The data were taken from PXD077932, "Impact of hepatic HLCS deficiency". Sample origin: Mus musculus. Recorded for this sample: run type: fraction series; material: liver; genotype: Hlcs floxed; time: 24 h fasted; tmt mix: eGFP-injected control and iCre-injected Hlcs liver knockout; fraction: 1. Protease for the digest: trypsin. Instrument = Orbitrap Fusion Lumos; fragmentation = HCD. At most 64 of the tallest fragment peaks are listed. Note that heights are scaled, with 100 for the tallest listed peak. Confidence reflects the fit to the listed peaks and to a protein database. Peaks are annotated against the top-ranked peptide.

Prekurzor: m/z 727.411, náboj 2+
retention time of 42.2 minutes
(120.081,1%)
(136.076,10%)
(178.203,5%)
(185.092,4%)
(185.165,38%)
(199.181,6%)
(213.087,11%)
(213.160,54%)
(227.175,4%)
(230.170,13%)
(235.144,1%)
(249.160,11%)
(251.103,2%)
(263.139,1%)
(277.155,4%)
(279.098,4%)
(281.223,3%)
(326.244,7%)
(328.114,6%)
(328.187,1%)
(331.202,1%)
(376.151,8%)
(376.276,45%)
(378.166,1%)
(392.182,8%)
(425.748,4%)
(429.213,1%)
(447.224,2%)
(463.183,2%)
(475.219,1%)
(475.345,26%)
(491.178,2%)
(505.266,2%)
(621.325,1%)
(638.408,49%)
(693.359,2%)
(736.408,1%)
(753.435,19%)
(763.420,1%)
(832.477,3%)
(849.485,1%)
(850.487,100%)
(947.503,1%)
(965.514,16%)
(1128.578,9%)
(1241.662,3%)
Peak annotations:
376.28 y1 +K(tmt)
475.35 y2 +V
638.41 y3 +Y
753.44 y4 +D
850.49 y5 +P
425.75 y5(2+)
965.51 y6 +D
1128.58 y7 +Y
1241.66 y8 +L
213.16 b2 +VL
326.24 b3 +L
736.41 y4-NH3
832.48 y5-H2O
947.50 y6-H2O
185.17 a2
185.09 internal-DP-CO
199.18 internal-LL-CO
213.09 internal-DP
227.18 internal-LL
235.14 internal-YV-CO
249.16 internal-LY-CO
251.10 internal-YD-CO
263.14 internal-YV
277.16 internal-LY
279.10 internal-YD
328.11 internal-DPD
376.15 internal-YDP
378.17 internal-DYV
392.18 internal-LYD
475.22 internal-PDYV
491.18 internal-YDPD
505.27 internal-LLYD
136.08 immonium Y
230.17 cleaved tag
Best match: VLLYDPDYVK(tmt)
Probability correct: 99%
Monoisotopic mass: 1452.8067 Da
Explained intensity: 95%
Bonds covered: 8 of 9
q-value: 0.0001
Protein: Cytochrome P450 4A14 (Cyp4a14, O35728)
Protein's organism: Mus musculus